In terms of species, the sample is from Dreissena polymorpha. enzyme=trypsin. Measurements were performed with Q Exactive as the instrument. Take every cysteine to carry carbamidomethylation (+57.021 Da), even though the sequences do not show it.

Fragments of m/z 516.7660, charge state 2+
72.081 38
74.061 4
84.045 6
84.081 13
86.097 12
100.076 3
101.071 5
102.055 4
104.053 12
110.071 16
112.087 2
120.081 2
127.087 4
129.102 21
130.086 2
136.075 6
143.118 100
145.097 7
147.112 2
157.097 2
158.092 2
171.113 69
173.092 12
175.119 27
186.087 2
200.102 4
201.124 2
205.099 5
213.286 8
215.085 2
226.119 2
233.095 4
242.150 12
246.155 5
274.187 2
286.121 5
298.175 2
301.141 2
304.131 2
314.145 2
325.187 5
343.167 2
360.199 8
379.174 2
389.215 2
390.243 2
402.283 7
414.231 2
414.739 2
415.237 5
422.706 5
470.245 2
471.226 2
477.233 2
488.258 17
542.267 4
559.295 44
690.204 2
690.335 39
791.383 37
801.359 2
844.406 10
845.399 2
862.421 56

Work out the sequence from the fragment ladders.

Converting the precursor at m/z 516.7660 (2+) to neutral mass gives 1031.517 Da.

Stepping through the y ions from the C-terminus, beginning from water plus a proton (19.018):
y1 175.119: +156.101 = R
y2 246.155: +71.036 = A
y3 360.199: +114.044 = N
y4 488.258: +128.059 = Q
y5 559.295: +71.037 = A
y6 690.335: +131.040 = M
y7 791.383: +101.048 = T
y8 862.421: +71.038 = A
Interval from the last y ion to the full peptide (MH+): 170.10 = a gap, perhaps A + V, or G + L/I

b ladder from the N-terminus, baseline proton = 1.007:
b2 171.113: +170.106 = a gap, perhaps A + V, or G + L/I
b3 242.150: +71.037 = A

From these steps alone: <gap 170.106>ATMAQNAR.

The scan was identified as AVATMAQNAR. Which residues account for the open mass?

AV accounts for the 170.106 gap (calc. 170.106).
Whole peptide: calculated 1031.518 Da, measured 1031.517.

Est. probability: 0.99
Fragment ions:
175.119 → y1 +R
246.155 → y2 +A
360.199 → y3 +N
488.258 → y4 +Q
559.295 → y5 +A
690.335 → y6 +M
791.383 → y7 +T
862.421 → y8 +A
171.113 → b2 +AV
242.150 → b3 +A
158.092 → y1-17
470.245 → y4-18
542.267 → y5-17
844.406 → y8-18
845.399 → y8-17
422.706 → y8-18^2+
325.187 → b4-18
143.118 → a2
145.097 → internal-AT-28
173.092 → internal-AT
186.087 → internal-NA
200.102 → internal-AQ
205.099 → internal-TM-28
215.085 → internal-TM-18
233.095 → internal-TM
286.121 → internal-ATM-18
304.131 → internal-ATM
314.145 → internal-AQN
72.081 → immonium V
74.061 → immonium T
84.045 → immonium Q-17
101.071 → immonium Q
104.053 → immonium M
112.087 → immonium R-17